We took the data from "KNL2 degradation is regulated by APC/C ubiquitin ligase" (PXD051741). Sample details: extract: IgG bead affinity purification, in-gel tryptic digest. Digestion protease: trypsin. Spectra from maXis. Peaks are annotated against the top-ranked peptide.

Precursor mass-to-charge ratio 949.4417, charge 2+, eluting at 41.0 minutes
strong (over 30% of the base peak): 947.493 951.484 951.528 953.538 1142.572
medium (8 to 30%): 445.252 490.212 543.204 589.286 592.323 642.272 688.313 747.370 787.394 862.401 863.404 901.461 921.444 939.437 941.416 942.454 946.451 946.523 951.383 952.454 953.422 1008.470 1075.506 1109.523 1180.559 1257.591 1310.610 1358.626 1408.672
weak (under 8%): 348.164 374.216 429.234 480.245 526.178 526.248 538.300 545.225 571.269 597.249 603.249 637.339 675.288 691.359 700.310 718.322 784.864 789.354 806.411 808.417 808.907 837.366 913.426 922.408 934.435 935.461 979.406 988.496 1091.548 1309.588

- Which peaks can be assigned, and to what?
  1408.672 -> y13; 445.252 -> y4; 592.323 -> y5; 1008.470 -> y9; 1109.523 -> y10; 921.444 -> y8; 589.286 -> b6; 1180.559 -> y11; 863.404 -> y16++; 490.212 -> b5; 1309.588 -> y12; 700.310 -> b7-H2O; 571.269 -> b6-H2O; 806.411 -> y7; 374.216 -> y3; 789.354 -> b8; 718.322 -> b7

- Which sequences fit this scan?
  TATSEVEATSDDVFAAQR
Match confidence: confident, 99%

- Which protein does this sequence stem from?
  ATP-dependent DNA helicase homolog RECG1, chloroplastic/mitochondrial (RECG1, F4INA9), residues 198 to 215 (not unique: other genes encoding it, 1).